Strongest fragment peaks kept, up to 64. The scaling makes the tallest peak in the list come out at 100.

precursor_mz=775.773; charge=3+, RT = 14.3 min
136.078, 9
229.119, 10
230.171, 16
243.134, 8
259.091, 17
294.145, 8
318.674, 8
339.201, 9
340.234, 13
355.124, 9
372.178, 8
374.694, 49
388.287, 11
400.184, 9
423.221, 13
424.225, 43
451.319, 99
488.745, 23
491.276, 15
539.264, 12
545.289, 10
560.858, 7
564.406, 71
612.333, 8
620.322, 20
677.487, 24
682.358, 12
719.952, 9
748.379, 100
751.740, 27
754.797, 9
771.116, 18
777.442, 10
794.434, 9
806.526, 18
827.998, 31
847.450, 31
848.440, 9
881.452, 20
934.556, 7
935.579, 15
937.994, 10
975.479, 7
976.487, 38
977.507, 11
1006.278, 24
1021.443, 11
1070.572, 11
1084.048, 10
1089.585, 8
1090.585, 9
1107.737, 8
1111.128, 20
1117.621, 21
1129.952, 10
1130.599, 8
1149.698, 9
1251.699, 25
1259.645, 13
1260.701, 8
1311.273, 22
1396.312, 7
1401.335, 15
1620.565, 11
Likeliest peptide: [TMTpro]-GEEQVELSTIEELIK[TMTpro] - confident, 99%
Mods: a TMTpro tag on the N-terminus and a TMTpro tag on K15; Molecular formula: C90[13C]14H175N19[15N]4O35; Share of listed intensity explained: 41%; Protein's organism: Homo sapiens; Residues whose order the peaks leave open: G1-E2, T9-I10
Identified fragments: 451.319 y1+; 564.406 y2+; 677.487 y3+; 806.526 y4+; 935.579 y5+; 1149.698 y7+; 491.276 b2+; 620.322 b3+; 748.379 b4+; 847.450 b5+; 976.487 b6+; 1089.585 b7+; 1259.645 b9-H2O+; 372.178 internal IEE; 1090.585 b7+ iso1

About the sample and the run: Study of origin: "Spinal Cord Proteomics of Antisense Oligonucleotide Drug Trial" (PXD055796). The analysed material came from Homo sapiens. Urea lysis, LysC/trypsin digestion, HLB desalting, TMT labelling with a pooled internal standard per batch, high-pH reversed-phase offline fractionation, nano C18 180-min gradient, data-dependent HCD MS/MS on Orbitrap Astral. Recorded for this sample: run type: fraction series; material: spinal cord tissue; extract: high-pH reversed-phase peptide fraction; fraction: 58. The protein sample was treated with trypsin for digestion. Peptides were fragmented with HCD and the spectra were recorded on Orbitrap Astral.